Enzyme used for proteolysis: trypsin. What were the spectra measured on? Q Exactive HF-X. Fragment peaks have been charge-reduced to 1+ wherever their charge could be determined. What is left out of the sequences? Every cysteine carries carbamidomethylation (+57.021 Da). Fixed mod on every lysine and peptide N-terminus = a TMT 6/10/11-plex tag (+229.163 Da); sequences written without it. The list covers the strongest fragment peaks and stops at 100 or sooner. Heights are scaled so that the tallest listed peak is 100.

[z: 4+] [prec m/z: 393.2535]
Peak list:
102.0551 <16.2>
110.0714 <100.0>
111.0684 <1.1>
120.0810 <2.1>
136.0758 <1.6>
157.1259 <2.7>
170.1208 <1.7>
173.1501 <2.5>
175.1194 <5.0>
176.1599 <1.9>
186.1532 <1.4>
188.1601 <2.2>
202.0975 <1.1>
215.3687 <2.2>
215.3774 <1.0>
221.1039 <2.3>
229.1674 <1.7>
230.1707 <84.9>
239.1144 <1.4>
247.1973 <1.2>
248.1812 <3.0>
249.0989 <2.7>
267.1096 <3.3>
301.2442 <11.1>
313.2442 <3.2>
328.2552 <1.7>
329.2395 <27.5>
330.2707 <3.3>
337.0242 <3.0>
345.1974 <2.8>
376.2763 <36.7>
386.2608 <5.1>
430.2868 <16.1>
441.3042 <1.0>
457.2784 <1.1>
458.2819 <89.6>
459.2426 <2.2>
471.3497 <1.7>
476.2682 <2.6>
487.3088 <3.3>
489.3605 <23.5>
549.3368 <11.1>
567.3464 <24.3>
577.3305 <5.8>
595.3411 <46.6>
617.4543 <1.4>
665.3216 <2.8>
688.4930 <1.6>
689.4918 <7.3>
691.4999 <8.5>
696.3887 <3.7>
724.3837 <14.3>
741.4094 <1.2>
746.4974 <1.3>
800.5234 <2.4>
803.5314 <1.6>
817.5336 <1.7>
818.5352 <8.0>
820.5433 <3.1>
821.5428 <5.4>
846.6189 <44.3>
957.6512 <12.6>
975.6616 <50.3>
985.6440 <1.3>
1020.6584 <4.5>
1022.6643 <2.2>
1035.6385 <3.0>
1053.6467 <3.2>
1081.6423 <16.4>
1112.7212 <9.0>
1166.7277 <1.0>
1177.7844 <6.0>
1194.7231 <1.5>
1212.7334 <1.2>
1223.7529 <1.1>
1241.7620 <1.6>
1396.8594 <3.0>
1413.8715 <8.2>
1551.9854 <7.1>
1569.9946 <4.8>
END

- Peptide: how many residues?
  7 residues long.

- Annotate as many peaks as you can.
  376.2763: y1 +K
489.3605: y2 +L
846.6189: y3 +K
975.6616: y4 +E
1112.7212: y5 +H
1241.7620: y6 +E
329.2395: b1 +V
458.2819: b2 +E
595.3411: b3 +H
724.3837: b4 +E
1081.6423: b5 +K
1194.7231: b6 +L
471.3497: y2-18
957.6512: y4-18
1223.7529: y6-18
577.3305: b3-18
301.2442: a1
430.2868: a2
567.3464: a3
696.3887: a4
1053.6467: a5
1166.7277: a6
1569.9946: parent
239.1144: internal-EH-28
249.0989: internal-EH-18
267.1096: internal-EH
487.3088: internal-EK
102.0551: immonium E
110.0714: immonium H
230.1707: intact tag

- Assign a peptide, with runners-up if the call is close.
  * VEHEKLK, highly likely
* VEHEKIK, less likely
These differ only by I and L, which have the same mass.

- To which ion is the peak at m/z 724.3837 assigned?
  Peak m/z 724.3837 -> b4: the first 4 residues (VEHE), charge 1+.

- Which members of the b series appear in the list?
  b1, b2, b3, b4, b5 and b6.

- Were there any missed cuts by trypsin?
  Count: 1. Location: after K5.

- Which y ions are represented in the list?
  y1, y2, y3, y4, y5 and y6.